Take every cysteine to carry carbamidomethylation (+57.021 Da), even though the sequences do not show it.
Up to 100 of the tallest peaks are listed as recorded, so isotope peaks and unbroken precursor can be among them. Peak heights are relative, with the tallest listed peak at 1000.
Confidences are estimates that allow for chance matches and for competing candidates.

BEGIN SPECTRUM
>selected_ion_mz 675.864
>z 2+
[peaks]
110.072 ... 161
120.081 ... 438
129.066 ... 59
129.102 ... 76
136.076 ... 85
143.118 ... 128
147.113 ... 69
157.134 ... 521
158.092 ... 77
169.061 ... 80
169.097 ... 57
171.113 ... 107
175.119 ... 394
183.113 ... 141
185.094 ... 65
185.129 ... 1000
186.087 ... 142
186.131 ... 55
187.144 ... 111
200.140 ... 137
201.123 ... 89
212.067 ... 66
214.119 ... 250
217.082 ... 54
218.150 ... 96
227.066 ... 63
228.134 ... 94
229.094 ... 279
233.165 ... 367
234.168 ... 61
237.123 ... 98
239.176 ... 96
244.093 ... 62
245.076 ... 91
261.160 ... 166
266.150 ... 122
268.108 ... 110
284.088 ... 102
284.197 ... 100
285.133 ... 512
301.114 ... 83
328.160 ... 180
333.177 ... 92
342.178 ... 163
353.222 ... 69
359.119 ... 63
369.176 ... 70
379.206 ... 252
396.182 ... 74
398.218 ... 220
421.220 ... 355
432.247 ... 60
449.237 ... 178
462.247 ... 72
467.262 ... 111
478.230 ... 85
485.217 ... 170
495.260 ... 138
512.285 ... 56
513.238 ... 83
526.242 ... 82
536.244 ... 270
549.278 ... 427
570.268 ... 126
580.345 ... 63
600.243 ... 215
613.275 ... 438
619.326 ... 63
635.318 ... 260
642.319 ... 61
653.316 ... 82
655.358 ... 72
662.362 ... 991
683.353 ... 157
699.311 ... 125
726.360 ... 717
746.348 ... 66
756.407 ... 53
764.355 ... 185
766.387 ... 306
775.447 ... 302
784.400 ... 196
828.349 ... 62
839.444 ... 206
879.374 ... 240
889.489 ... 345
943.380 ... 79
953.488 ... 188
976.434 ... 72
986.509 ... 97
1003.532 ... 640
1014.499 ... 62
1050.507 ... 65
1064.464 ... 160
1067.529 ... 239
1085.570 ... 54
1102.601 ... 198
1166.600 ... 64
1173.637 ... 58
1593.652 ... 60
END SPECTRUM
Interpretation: LAVNNILSM[Oxidation]GFR [99%]
Monoisotopic mass: 1349.7126 Da | Explained intensity: 48% | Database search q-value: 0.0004 | Neutral mass: 1349.713 Da | Order not fixed by the main ion series: G10-F11
Fragment matches: 120.081 is F immonium | 157.134 is a2+ | 158.092 is y1-NH3+ | 175.119 is y1+ | 185.129 is b2+ | 186.131 is b2+ 13C | 284.197 is b3+ | 328.160 is int VNN | 342.178 is int NNI | 379.206 is y3+ | 462.247 is y4-CH4SO+ | 495.260 is b5-NH3+ | 512.285 is b5+ | 526.242 is y4+ | 549.278 is y5-CH4SO+ | 613.275 is y5+ | 619.326 is y11++ | 662.362 is y6-CH4SO+ | 726.360 is y6+ | 775.447 is y7-CH4SO+ | 839.444 is y7+ | 889.489 is y8-CH4SO+ | 953.488 is y8+ | 1003.532 is y9-CH4SO+ | 1050.507 is y9-NH3+ | 1067.529 is y9+ | 1102.601 is y10-CH4SO+ | 1166.600 is y10+ | 1173.637 is y11-CH4SO+

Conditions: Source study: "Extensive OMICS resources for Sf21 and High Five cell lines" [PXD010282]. The study covers Spodoptera frugiperda and Trichoplusia ni. Conditions of this sample: strain: Sf21; material: cells; extract: tryptic peptides, high pH reversed-phase prefractionated; method: MaxQuant Andromeda peak list, HCD FTMS. The digestion used trypsin. Peaks come from MaxQuant's processed lists, in which most multiply charged fragments are given as 1+.